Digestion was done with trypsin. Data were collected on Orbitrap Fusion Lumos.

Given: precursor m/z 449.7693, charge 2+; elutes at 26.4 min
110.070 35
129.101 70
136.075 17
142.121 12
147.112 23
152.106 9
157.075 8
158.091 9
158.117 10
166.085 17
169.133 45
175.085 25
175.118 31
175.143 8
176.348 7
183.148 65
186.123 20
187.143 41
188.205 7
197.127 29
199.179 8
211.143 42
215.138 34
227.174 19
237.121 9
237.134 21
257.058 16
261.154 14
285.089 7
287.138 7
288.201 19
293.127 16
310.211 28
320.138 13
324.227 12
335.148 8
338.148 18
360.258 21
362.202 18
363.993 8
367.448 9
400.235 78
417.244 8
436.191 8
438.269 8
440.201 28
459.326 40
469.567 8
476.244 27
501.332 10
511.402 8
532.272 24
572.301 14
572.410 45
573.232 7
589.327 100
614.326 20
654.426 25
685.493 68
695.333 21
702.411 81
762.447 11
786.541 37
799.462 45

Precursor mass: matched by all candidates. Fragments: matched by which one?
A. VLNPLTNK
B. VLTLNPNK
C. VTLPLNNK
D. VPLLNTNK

The peptide is VPLLNTNK (D).

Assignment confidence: near certain, 99%
Ion assignments: 129.101 y1-H2O; 147.112 y1; 169.133 a2; 197.127 b2; 261.154 y2; 310.211 b3; 324.227 int(PLL); 362.202 y3; 400.235 y7++; 438.269 int(PLLN); 476.244 y4; 572.301 y5-NH3; 589.327 y5; 702.411 y6; 799.462 y7